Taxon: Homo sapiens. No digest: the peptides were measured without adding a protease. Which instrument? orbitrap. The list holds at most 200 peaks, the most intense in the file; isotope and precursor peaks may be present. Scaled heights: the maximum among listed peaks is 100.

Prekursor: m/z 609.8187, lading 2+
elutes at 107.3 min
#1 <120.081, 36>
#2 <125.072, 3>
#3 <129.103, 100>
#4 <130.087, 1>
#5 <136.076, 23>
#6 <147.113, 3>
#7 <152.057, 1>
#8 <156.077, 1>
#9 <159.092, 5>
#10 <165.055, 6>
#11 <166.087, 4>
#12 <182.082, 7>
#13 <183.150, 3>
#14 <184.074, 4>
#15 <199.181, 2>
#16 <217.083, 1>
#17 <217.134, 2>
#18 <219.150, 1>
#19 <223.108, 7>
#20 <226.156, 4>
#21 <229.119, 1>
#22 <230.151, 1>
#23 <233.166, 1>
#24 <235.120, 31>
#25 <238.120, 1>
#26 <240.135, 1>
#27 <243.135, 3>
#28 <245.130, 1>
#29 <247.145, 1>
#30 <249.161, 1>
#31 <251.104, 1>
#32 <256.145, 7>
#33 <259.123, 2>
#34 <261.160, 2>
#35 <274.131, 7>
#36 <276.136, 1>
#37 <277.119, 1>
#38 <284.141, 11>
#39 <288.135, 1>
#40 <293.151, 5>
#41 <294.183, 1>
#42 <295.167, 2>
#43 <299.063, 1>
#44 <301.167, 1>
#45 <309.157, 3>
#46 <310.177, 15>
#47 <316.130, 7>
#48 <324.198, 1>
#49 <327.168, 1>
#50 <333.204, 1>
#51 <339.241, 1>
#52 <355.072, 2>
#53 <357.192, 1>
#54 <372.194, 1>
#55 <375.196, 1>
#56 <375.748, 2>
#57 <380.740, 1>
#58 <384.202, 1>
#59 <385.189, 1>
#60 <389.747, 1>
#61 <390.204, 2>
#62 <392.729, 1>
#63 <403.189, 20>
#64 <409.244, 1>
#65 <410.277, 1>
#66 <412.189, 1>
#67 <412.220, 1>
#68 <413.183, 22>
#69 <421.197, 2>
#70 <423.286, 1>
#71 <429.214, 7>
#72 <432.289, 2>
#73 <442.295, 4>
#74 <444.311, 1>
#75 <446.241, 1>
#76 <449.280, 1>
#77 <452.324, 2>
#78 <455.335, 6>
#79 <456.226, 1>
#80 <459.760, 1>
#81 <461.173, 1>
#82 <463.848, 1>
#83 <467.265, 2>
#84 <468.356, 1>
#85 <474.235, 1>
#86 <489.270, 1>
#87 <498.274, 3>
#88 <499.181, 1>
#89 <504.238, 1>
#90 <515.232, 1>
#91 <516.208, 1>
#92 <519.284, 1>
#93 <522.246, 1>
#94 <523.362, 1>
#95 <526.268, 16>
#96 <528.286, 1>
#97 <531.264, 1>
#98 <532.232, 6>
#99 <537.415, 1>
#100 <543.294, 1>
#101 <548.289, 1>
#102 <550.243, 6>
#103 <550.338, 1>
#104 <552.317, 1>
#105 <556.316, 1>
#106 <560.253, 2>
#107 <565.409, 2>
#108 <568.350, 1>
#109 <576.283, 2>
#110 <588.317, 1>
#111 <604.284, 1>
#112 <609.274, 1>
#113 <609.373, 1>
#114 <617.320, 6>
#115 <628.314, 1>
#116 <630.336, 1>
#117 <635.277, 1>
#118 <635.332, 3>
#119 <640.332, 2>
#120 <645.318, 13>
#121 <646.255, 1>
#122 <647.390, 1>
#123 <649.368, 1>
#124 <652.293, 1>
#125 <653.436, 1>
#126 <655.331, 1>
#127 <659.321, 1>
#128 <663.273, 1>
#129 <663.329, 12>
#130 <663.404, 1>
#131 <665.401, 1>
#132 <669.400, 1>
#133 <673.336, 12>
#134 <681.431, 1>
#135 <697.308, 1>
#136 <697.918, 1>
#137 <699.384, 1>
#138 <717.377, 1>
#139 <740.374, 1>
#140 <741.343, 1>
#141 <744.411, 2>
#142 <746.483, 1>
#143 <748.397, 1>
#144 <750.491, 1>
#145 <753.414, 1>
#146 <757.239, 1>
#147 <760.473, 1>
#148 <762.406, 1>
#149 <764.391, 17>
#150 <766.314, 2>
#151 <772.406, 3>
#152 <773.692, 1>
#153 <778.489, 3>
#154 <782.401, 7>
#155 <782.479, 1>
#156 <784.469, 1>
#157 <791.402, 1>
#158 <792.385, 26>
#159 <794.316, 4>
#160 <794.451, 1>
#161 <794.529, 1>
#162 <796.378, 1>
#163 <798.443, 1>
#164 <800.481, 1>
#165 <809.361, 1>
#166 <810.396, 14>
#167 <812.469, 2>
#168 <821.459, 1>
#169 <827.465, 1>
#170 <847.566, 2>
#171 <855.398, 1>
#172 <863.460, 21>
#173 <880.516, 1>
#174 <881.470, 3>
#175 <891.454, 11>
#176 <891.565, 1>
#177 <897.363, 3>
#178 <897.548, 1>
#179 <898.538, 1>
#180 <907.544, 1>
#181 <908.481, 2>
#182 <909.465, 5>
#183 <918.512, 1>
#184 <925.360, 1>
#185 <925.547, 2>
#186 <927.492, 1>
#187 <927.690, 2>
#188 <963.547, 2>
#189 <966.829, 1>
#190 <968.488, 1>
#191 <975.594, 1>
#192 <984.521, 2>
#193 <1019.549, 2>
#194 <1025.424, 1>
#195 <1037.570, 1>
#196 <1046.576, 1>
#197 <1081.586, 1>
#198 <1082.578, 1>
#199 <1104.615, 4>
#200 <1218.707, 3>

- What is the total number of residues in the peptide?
  The peptide has 9 residues.

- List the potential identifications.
  #1 HPWELFVKY (prob. 0.99)

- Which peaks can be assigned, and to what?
  m/z 120.081: imm F
m/z 235.120: b2
m/z 792.385: b6-H2O
m/z 136.076: imm Y
m/z 413.183: PWE internal
m/z 403.189: b3-H2O
m/z 526.268: PWEL internal
m/z 310.177: y2
m/z 810.396: b6
m/z 645.318: b5-H2O
m/z 673.336: PWELF internal
m/z 663.329: b5
m/z 891.454: b7-H2O
m/z 182.082: y1
m/z 782.401: a6
m/z 429.214: WEL internal
m/z 532.232: b4-H2O
m/z 550.243: b4
m/z 159.092: imm W
m/z 293.151: y2-NH3
m/z 909.465: b7
m/z 635.332: a5
m/z 881.470: a7
m/z 772.406: PWELFV internal
m/z 390.204: ELF internal
m/z 576.283: WELF internal
m/z 1019.549: b8-H2O
m/z 984.521: y7
m/z 421.197: b3
m/z 409.244: y3
m/z 798.443: y6
m/z 556.316: y4
m/z 1037.570: b8
m/z 519.284: b8²⁺
m/z 489.270: ELFV internal
m/z 522.246: a4
m/z 372.194: ELF-H2O internal
m/z 669.400: y5